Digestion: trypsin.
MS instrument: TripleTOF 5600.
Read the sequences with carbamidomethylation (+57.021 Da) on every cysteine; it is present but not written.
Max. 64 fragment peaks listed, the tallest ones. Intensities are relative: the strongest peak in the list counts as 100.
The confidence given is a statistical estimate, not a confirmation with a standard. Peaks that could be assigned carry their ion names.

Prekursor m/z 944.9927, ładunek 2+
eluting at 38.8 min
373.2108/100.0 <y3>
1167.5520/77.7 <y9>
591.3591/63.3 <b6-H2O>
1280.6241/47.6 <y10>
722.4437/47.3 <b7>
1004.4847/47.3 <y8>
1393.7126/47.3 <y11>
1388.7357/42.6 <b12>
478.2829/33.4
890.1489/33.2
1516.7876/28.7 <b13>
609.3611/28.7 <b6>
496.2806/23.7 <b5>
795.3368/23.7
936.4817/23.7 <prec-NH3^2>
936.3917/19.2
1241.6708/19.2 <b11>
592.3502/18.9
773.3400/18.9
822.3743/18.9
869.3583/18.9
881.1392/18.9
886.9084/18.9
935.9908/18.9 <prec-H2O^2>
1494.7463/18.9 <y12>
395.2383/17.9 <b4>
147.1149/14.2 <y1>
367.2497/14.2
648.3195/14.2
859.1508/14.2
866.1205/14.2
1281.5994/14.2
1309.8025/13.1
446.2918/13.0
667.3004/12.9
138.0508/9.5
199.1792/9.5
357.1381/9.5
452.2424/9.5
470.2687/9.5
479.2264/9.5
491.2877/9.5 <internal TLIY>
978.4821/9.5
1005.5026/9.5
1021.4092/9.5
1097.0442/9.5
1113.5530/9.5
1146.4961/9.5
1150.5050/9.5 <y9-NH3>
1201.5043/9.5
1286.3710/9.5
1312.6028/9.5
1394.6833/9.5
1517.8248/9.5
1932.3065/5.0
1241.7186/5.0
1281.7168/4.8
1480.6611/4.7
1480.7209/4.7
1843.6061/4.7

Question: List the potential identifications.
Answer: (pyro)-QGIITLIYNNQFQPEK (prob. 0.99)